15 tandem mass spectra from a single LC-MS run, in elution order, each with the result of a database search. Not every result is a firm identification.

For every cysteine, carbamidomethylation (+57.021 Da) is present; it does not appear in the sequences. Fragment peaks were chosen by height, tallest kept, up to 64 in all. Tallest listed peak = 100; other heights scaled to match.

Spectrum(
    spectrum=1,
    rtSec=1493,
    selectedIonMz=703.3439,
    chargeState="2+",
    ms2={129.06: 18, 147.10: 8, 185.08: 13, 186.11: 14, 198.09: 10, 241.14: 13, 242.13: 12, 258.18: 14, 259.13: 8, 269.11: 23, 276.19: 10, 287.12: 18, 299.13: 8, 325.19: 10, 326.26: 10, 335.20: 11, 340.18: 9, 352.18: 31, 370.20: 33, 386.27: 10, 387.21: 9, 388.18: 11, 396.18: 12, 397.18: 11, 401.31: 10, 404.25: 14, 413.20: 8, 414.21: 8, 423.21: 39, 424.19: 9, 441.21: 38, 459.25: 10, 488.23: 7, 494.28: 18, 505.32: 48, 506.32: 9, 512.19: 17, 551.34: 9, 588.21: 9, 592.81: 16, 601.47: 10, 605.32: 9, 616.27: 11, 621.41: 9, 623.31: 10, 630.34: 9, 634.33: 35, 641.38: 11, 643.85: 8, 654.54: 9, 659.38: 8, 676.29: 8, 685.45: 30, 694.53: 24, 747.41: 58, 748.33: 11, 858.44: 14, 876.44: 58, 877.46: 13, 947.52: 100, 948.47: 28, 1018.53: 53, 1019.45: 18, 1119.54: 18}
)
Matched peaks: 129.06 is b2, 147.10 is y1, 186.11 is b3, 258.18 is y2-H2O, 269.11 is b4-H2O, 276.19 is y2, 287.12 is b4, 370.20 is b5-H2O, 386.27 is y3-H2O, 388.18 is b5, 404.25 is y3, 441.21 is b6-H2O, 459.25 is b6, 488.23 is y4-NH3, 505.32 is y4, 506.32 is y4 13C, 512.19 is b7-H2O, 616.27 is y5-H2O, 634.33 is y5, 641.38 is b8-H2O, 659.38 is b8, 694.53 is precursor-H2O^2+, 747.41 is y6, 748.33 is y6 13C, 858.44 is y7-H2O, 876.44 is y7, 877.46 is y7 13C, 947.52 is y8, 948.47 is y8 13C, 1018.53 is y9, 1019.45 is y9 13C, 1119.54 is y10
Peptide: AGGTTAAELETQEK
Match probability: 99%
Could also be: nothing close
PTMs: none
Order taken from the database: A1-G2

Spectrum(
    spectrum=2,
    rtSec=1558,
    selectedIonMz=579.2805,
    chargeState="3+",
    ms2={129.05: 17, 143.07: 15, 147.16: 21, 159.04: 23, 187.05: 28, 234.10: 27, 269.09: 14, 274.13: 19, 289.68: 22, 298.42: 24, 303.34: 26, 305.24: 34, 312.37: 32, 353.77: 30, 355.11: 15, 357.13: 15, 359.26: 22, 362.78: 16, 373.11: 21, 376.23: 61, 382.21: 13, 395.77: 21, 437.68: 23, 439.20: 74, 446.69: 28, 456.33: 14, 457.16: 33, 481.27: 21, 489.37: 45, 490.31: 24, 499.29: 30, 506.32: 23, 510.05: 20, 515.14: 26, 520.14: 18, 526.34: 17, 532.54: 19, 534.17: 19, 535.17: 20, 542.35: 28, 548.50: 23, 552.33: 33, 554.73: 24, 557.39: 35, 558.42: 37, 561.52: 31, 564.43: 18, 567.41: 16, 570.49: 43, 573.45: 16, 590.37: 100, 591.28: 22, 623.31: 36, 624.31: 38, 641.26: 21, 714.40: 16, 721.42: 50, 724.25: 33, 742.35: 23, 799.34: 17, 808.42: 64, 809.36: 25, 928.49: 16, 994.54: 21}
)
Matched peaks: 147.16 is y1, 159.04 is a2, 187.05 is b2, 234.10 is y2, 305.24 is y3, 376.23 is y4, 439.20 is b4-H2O, 457.16 is b4, 489.37 is y5, 499.29 is b10-H2O^2+, 548.50 is y11^2+, 590.37 is y6, 591.28 is y6 13C, 623.31 is b6-H2O, 624.31 is b12^2+, 641.26 is b6, 714.40 is a7, 721.42 is y7, 742.35 is b7, 799.34 is b8, 808.42 is y8, 809.36 is y8 13C, 928.49 is b9, 994.54 is y10
Peptide: EGRNPSTGESMTIAASK
Match probability: 99%
Could also be: nothing close
PTMs: none
Order taken from the database: E1-G2, R3-N4, P5-S6

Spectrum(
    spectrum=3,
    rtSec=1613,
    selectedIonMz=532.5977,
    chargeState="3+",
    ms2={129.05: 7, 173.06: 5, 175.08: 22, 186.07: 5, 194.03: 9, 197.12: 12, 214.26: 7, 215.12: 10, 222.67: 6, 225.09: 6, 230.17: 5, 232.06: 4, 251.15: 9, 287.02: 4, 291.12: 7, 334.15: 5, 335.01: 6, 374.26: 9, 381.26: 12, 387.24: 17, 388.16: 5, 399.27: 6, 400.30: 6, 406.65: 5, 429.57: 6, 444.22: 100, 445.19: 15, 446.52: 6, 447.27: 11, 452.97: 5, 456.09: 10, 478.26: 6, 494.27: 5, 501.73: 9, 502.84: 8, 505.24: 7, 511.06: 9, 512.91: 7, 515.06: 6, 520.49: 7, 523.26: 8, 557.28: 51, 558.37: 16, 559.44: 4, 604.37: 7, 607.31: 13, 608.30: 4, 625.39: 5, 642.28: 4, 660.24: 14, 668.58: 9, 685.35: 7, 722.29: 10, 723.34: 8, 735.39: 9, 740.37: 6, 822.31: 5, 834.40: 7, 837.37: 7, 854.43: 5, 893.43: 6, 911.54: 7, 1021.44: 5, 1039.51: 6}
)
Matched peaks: 175.08 is y1, 194.03 is y3^2+, 215.12 is a2, 225.09 is b2-H2O, 381.26 is b3-H2O, 387.24 is y3, 388.16 is y3 13C, 399.27 is b3, 444.22 is y4, 445.19 is y4 13C, 447.27 is b8-H2O^2+, 456.09 is b8^2+, 478.26 is b4-H2O, 520.49 is b9^2+, 557.28 is y5, 558.37 is y5 13C, 607.31 is b5-H2O, 625.39 is b5, 685.35 is y6, 722.29 is b6-H2O, 740.37 is b6, 854.43 is b7, 893.43 is b8-H2O, 911.54 is b8, 1021.44 is b9-H2O, 1039.51 is b9
Peptide: EIRPEDNGQLGPDR
Match probability: 99%
Could also be: nothing close
PTMs: none
Order taken from the database: E1-R3, P4-E5, P12-D13

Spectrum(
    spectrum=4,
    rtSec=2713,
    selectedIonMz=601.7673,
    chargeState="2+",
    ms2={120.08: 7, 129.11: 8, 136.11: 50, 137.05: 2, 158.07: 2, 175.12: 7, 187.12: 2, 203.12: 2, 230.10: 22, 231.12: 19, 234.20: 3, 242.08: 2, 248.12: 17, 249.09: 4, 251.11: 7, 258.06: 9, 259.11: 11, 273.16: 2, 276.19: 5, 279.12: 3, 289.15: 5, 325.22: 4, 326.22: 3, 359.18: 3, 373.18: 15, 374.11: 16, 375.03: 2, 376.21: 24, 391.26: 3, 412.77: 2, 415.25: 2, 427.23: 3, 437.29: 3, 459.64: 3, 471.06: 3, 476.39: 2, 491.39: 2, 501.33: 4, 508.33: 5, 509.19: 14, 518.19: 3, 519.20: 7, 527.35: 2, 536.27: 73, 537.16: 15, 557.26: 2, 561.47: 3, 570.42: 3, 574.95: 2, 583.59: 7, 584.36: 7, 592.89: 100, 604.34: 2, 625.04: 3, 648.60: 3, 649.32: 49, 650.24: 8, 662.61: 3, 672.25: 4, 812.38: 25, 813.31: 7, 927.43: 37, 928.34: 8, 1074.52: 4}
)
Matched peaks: 120.08 is immonium F, 136.11 is immonium Y, 158.07 is y1-NH3, 175.12 is y1, 248.12 is a2, 258.06 is b2-H2O, 259.11 is b2-NH3, 276.19 is b2, 289.15 is y2, 359.18 is y3-NH3, 373.18 is b3-H2O, 374.11 is b3-NH3, 375.03 is b3-NH3 13C, 376.21 is y3, 391.26 is b3, 518.19 is y4-H2O, 519.20 is y4-NH3, 536.27 is y4, 592.89 is precursor-H2O^2+, 649.32 is y5, 812.38 is y6, 813.31 is y6 13C, 927.43 is y7, 928.34 is y7 13C, 1074.52 is y8
Peptide: QFDYLCSNR
Match probability: 99%
Could also be: nothing close
PTMs: only the fixed ones
Order taken from the database: none

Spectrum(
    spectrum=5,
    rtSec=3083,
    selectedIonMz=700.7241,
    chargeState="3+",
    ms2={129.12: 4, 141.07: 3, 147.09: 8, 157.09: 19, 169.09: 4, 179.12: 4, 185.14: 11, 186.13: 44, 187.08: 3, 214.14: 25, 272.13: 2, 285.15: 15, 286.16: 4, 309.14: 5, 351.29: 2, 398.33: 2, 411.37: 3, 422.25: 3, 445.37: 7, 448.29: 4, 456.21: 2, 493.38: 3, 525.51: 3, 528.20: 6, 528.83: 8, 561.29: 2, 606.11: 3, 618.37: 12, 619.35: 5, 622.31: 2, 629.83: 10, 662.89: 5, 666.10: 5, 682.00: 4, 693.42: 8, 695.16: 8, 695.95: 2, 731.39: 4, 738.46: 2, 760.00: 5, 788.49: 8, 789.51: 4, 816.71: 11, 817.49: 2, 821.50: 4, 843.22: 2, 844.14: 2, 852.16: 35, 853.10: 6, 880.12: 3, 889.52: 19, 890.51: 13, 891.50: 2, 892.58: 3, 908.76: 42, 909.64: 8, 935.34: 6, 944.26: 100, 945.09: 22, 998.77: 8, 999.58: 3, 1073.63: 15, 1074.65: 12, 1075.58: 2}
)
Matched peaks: 129.12 is y1-H2O, 147.09 is y1, 186.13 is a2, 214.14 is b2, 285.15 is b3, 351.29 is y3, 398.33 is b4, 422.25 is y4, 493.38 is y5, 561.29 is y12^2+, 622.31 is y6, 629.83 is y20^3+, 682.00 is y15^2+, 693.42 is y7, 738.46 is b7, 760.00 is y16^2+, 816.71 is y17^2+, 821.50 is y8, 852.16 is y18^2+, 908.76 is y19^2+, 944.26 is y20^2+
Peptide: NVAIALRPGSASAAKAEAAGFK
Match probability: 99%
Could also be: nothing close
PTMs: none
Order taken from the database: N1-V2, P8-S10, A11-A14, G20-F21

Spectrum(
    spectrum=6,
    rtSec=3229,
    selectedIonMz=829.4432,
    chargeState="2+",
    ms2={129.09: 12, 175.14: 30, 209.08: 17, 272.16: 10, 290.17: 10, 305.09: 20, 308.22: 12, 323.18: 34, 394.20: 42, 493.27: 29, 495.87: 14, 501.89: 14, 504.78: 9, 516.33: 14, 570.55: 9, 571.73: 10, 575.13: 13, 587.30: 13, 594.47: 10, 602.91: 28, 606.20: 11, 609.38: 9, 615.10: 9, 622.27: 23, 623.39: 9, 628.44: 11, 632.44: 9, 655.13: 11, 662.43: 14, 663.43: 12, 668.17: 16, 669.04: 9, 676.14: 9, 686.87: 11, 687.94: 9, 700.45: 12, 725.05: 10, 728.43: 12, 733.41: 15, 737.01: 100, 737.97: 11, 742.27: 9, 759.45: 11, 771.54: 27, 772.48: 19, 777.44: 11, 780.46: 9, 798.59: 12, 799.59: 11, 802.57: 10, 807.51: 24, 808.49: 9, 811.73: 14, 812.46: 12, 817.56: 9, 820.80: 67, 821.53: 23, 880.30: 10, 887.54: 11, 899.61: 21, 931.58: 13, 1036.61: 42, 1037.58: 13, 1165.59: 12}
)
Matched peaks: 175.14 is y1, 272.16 is y2-H2O, 290.17 is y2, 305.09 is b3-H2O, 323.18 is b3, 394.20 is b4, 493.27 is b5, 516.33 is y4, 587.30 is y5, 622.27 is b6, 623.39 is b6 13C, 700.45 is y6, 737.01 is y13^2+, 759.45 is b7, 771.54 is y7, 820.80 is precursor-H2O^2+, 887.54 is b8, 899.61 is y8, 1036.61 is y9, 1037.58 is y9 13C, 1165.59 is y10
Peptide: NAHAVEHQALALIDR
Match probability: 99%
Could also be: nothing close
PTMs: none
Order taken from the database: N1-A2

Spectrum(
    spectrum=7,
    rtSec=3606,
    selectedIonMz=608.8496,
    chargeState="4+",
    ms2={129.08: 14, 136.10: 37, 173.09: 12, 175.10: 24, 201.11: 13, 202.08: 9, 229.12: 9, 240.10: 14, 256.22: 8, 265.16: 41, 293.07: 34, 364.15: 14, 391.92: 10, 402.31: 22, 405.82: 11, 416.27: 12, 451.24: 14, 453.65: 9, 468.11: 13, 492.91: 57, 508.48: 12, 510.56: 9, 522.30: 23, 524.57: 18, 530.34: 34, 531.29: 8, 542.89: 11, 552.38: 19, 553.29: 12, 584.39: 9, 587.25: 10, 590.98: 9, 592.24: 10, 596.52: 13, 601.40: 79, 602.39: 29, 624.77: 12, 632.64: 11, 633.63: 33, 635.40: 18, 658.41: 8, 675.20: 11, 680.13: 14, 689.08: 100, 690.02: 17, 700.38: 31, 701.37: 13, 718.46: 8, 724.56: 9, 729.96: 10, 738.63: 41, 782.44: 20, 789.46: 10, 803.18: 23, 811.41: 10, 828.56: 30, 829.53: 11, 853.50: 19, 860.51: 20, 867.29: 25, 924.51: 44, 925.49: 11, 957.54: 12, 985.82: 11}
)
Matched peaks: 175.10 is y1, 256.22 is b2, 402.31 is y3, 468.11 is b9^2+, 492.91 is b15^3+, 524.57 is b10^2+, 530.34 is y4, 531.29 is y4 13C, 552.38 is b5, 584.39 is y5-NH3, 596.52 is b12^2+, 601.40 is y5, 602.39 is y5 13C, 689.08 is b14^2+, 700.38 is y6, 701.37 is y6 13C, 738.63 is b15^2+, 803.18 is b16^2+, 828.56 is y7, 829.53 is y7 13C, 867.29 is b17^2+, 957.54 is y8
Peptide: VRAPKPATLIGSGQVEQVAQQVR
Match probability: 99%
Could also be: nothing close
PTMs: none
Order taken from the database: V1-R2, A3-K5, P6-L9, G11-S12, G13-Q14, Q21-V22

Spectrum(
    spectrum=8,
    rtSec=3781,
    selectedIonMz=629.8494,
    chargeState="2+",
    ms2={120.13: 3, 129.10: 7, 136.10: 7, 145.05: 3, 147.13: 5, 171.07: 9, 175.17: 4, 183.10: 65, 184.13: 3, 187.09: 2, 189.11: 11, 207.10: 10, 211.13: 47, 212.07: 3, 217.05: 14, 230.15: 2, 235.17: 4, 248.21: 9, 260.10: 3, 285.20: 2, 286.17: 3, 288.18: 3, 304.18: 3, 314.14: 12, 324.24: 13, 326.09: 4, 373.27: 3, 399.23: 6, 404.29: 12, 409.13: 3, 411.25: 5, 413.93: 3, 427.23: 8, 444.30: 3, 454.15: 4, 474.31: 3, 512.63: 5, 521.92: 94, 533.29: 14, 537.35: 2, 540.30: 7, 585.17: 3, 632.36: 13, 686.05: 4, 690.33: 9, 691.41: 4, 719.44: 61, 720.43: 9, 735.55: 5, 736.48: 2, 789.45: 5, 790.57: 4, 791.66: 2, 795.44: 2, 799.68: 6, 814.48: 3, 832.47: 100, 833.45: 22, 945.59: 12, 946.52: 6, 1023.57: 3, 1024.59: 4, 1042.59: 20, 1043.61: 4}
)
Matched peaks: 129.10 is y1-H2O, 147.13 is y1, 189.11 is a2, 217.05 is b2, 230.15 is y2-H2O, 248.21 is y2, 286.17 is a3, 314.14 is b3, 399.23 is a4, 404.29 is y4, 409.13 is b4-H2O, 427.23 is b4, 521.92 is y10^2+, 533.29 is y5, 540.30 is b5, 632.36 is y6, 719.44 is y7, 720.43 is y7 13C, 814.48 is y8-H2O, 832.47 is y8, 833.45 is y8 13C, 945.59 is y9, 946.52 is y9 13C, 1024.59 is y10-H2O, 1042.59 is y10, 1043.61 is y10 13C
Peptide: TDPILSVEGVTK
Match probability: 99%
Could also be: nothing close
PTMs: none
Order taken from the database: T1-D2, G9-V10

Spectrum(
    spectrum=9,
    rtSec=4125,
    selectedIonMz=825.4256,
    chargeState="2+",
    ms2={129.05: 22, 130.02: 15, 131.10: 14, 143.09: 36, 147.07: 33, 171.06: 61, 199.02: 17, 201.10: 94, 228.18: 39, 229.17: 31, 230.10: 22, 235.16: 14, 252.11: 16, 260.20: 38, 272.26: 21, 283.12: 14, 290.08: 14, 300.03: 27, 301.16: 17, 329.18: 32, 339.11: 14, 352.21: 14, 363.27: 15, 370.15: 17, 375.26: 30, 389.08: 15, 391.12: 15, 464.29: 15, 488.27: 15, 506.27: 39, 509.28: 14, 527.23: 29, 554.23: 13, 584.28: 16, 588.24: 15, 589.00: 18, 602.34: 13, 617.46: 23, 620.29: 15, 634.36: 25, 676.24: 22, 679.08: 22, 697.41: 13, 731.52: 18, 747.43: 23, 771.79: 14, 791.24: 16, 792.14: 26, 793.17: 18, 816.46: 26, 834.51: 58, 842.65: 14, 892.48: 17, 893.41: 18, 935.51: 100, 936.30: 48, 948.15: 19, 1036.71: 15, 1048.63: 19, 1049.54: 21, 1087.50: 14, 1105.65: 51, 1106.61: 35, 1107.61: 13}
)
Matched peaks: 129.05 is y1-H2O, 143.09 is a2, 147.07 is y1, 171.06 is b2, 228.18 is b3, 260.20 is y2, 329.18 is b4, 375.26 is y3, 488.27 is y4-H2O, 506.27 is y4, 527.23 is b6-H2O, 584.28 is b7-H2O, 602.34 is b7, 634.36 is y5, 697.41 is b8-H2O, 747.43 is y6, 834.51 is y7, 935.51 is y8, 1048.63 is y9, 1105.65 is y10, 1106.61 is y10 13C
Peptide: VAGTSEGITSLQMDIK
Match probability: 99%
Could also be: nothing close
PTMs: none
Order taken from the database: V1-A2, S5-E6

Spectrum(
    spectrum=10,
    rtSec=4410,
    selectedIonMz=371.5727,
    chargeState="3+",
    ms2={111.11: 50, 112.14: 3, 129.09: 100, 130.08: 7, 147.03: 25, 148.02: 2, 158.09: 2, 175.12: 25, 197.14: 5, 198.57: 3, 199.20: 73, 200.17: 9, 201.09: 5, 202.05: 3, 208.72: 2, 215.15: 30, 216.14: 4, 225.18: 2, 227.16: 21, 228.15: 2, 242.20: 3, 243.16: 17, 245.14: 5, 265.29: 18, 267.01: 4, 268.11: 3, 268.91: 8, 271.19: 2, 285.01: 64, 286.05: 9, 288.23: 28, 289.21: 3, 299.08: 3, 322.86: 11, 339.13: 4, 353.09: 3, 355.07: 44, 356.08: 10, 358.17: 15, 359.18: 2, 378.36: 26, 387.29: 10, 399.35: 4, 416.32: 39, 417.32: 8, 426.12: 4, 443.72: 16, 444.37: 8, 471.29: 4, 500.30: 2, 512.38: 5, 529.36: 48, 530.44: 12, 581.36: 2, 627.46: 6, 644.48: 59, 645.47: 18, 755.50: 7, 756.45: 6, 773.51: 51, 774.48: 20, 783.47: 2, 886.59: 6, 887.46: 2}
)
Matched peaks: 158.09 is y1-NH3, 175.12 is y1, 199.20 is a2, 208.72 is y3^2+, 227.16 is b2, 265.29 is y4^2+, 271.19 is y2-NH3, 288.23 is y2, 322.86 is y5^2+, 378.36 is y6-H2O^2+, 387.29 is y6^2+, 416.32 is y3, 417.32 is y3 13C, 443.72 is y7^2+, 500.30 is y8^2+, 512.38 is y4-NH3, 529.36 is y4, 530.44 is y4 13C, 644.48 is y5, 645.47 is y5 13C, 755.50 is y6-H2O, 773.51 is y6, 774.48 is y6 13C, 886.59 is y7, 887.46 is y7 13C
Peptide: LLLEDLKIR
Match probability: 50%
Could also be: LLLEDIKLR (confidence 50%)
The sequence fits with Ile and with Leu.

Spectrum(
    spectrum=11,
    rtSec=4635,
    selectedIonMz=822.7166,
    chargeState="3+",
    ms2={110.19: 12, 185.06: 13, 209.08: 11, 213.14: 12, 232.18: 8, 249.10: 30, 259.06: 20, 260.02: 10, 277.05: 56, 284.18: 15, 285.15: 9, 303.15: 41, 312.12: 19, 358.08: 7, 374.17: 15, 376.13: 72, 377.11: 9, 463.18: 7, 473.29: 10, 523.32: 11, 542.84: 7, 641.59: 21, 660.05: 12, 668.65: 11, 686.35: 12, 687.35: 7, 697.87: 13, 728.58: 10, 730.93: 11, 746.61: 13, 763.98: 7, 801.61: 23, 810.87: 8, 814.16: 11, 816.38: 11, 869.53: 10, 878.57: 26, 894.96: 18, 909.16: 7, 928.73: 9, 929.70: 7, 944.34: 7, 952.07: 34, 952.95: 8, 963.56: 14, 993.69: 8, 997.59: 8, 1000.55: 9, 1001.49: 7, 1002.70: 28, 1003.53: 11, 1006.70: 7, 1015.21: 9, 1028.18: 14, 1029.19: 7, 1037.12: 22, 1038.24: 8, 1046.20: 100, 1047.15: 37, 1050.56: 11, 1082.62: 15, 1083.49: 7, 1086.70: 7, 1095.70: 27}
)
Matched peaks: 110.19 is immonium H, 232.18 is b4^2+, 249.10 is a2, 259.06 is b2-H2O, 277.05 is b2, 303.15 is y2, 358.08 is b3-H2O, 374.17 is y3, 376.13 is b3, 377.11 is b3 13C, 463.18 is b4, 473.29 is y4, 542.84 is y10^2+, 660.05 is y12^2+, 697.87 is y19^3+, 728.58 is y13^2+, 730.93 is y20^3+, 763.98 is y14^2+, 869.53 is y16-H2O^2+, 878.57 is y16^2+, 952.07 is y17^2+, 997.59 is b18^2+, 1002.70 is y18^2+, 1037.12 is y19-H2O^2+, 1046.20 is y19^2+, 1082.62 is b20^2+, 1086.70 is y20-H2O^2+, 1095.70 is y20^2+
Peptide: M[Oxidation]EVSTFDNAHSFRPMAGVVAHF
Match probability: 99%
Could also be: nothing close
PTMs: oxidation on M1
Order taken from the database: M1-E2, D7-N8, S11-F12, R13-V18, H21-F22

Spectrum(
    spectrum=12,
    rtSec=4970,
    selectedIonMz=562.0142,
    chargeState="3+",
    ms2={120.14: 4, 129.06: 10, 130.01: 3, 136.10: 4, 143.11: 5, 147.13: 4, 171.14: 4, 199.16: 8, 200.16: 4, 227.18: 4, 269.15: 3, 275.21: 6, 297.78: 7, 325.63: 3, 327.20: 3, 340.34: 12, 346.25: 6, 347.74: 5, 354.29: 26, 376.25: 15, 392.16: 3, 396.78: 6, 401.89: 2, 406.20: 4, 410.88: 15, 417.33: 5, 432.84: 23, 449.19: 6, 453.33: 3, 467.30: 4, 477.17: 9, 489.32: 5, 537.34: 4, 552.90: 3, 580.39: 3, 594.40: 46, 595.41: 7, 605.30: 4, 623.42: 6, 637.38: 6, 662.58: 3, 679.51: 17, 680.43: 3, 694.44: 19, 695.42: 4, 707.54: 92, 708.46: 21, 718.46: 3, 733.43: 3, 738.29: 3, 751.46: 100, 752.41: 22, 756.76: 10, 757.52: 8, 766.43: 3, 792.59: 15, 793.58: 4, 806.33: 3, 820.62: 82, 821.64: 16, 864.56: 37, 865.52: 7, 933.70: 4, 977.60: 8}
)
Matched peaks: 129.06 is a1 or y1-H2O, 136.10 is immonium Y, 147.13 is y1, 275.21 is y2, 297.78 is b6^2+, 327.20 is b3, 346.25 is y3, 347.74 is y7^2+, 354.29 is b7^2+, 376.25 is y8^2+, 410.88 is b8^2+, 417.33 is y4, 432.84 is y9^2+, 489.32 is y10^2+, 537.34 is b5, 552.90 is b12^2+, 580.39 is y5, 594.40 is b6, 595.41 is b6 13C, 637.38 is y6, 679.51 is y14^2+ or a7, 694.44 is y7, 695.42 is y7 13C, 707.54 is b7, 708.46 is b7 13C, 751.46 is y8, 752.41 is y8 13C, 792.59 is a8, 820.62 is b8, 821.64 is b8 13C, 864.56 is y9, 865.52 is y9 13C, 933.70 is b9, 977.60 is y10
Peptide: RLGPLGLLLGGGYAAKK
Match probability: 99%
Could also be: nothing close
PTMs: none
Order taken from the database: R1-G3, P4-L5

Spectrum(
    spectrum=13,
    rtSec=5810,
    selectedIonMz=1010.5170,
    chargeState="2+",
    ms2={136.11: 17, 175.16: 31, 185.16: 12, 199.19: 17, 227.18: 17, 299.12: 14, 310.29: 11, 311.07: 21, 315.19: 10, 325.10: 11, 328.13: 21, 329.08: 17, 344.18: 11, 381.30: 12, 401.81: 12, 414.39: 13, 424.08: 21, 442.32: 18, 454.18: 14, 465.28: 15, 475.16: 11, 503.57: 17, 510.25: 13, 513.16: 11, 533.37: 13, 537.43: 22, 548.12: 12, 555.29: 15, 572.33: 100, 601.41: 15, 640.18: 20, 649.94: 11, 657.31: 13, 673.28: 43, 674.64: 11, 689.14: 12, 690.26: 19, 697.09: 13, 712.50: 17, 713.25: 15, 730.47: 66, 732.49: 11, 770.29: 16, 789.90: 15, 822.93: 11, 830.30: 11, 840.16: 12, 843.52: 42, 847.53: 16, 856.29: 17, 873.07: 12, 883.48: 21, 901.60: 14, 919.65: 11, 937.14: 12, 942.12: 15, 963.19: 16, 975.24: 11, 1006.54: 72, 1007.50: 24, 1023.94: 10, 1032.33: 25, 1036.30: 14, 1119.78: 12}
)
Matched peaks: 136.11 is immonium Y, 175.16 is y1, 199.19 is a2, 227.18 is b2, 310.29 is b3-H2O, 328.13 is b3, 344.18 is y2-NH3, 381.30 is b4-H2O, 475.16 is y3, 537.43 is b6-H2O, 555.29 is b6 or y4-NH3, 572.33 is y4, 673.28 is y5, 730.47 is y6, 830.30 is b8, 843.52 is y7, 883.48 is b9-H2O, 901.60 is b9, 1006.54 is y8, 1007.50 is y8 13C
Peptide: LLTAGVCDAIYLGTPNWR
Match probability: 99%
Could also be: nothing close
PTMs: only the fixed ones
Order taken from the database: A4-D8, N16-W17

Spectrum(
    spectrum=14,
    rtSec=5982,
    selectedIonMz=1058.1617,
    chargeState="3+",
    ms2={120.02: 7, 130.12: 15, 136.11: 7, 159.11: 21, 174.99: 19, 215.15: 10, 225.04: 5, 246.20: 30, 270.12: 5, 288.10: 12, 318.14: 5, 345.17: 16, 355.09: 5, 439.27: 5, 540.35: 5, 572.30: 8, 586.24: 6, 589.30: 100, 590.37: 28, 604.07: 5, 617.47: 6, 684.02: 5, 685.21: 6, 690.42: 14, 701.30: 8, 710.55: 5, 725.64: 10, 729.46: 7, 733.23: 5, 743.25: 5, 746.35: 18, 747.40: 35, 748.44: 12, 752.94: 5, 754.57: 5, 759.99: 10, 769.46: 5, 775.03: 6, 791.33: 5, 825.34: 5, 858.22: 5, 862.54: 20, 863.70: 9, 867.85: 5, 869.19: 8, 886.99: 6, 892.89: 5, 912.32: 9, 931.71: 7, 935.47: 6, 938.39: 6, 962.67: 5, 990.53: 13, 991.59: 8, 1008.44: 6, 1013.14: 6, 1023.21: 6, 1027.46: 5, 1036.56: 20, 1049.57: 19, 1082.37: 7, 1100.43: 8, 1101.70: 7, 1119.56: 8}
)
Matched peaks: 120.02 is immonium F, 136.11 is immonium Y, 159.11 is immonium W, 174.99 is y1, 215.15 is a2, 225.04 is b2-H2O, 246.20 is y2, 345.17 is y3, 589.30 is y5, 690.42 is y6, 725.64 is b11^2+, 746.35 is b6, 747.40 is y7, 748.44 is y7 13C, 825.34 is b7-H2O, 862.54 is y16^2+ or y8, 990.53 is y9, 991.59 is y9 13C, 1027.46 is b17^2+, 1100.43 is b9, 1119.56 is y10
Peptide: EIEAFRPQEYWSVTADMEQDGTPFVAR
Match probability: 99%
Could also be: nothing close
PTMs: none
Order taken from the database: E1-R6, P7-E9, Y10-W11, S12-M17, Q19-D20, P23-F24

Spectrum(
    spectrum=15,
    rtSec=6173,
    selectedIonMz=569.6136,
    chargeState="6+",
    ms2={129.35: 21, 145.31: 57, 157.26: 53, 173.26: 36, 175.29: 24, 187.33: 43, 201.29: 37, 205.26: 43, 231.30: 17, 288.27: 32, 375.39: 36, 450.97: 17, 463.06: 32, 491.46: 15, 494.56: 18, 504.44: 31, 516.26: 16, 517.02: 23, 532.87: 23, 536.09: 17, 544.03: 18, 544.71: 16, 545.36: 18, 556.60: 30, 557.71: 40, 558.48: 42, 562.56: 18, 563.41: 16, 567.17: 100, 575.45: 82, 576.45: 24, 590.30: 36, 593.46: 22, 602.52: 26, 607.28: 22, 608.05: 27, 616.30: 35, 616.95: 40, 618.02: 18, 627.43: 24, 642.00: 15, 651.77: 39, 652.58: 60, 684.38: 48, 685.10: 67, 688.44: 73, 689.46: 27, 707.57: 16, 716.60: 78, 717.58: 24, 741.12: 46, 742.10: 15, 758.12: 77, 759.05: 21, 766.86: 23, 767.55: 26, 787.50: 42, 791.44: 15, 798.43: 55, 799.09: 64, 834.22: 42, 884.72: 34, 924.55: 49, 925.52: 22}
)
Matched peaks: 157.26 is y1-H2O, 175.29 is y1, 205.26 is a2, 375.39 is y3, 504.44 is y4, 516.26 is b9^2+, 556.60 is y15^3+, 562.56 is y10^2+, 575.45 is y5, 576.45 is y5 13C, 590.30 is y16^3+, 616.30 is b11^2+, 651.77 is b12^2+, 688.44 is y6, 689.46 is y6 13C, 716.60 is b13^2+, 741.12 is y13^2+, 766.86 is b14^2+, 787.50 is y7, 834.22 is y15^2+, 884.72 is y16^2+, 924.55 is y8, 925.52 is y8 13C
Peptide: TMDAFRDHGTVAETLTADIDEAKHVLAEAER
Match probability: 99%
Could also be: nothing close
PTMs: none
Order taken from the database: T1-G9, T10-V11, A17-D18, I19-E21, A22-K23, A29-E30

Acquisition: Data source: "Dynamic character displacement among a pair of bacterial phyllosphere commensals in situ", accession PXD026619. Organisms in this study: Rhizobium sp. Leaf68 and Sphingomonas sp. Leaf257. Two leaf commensal bacteria, Sphingomonas Leaf257 and Rhizobium Leaf68, were recovered from Arabidopsis phyllosphere after mono- or co-colonization and their proteomes compared. Growth on agar served as a reference to in planta conditions. The aim was to test whether co-occurrence shifts proteome allocation. The peptides result from digestion with trypsin. Fragment spectra were generated by HCD and measured on Orbitrap Fusion. Fragment m/z values are accurate only to about 0.5.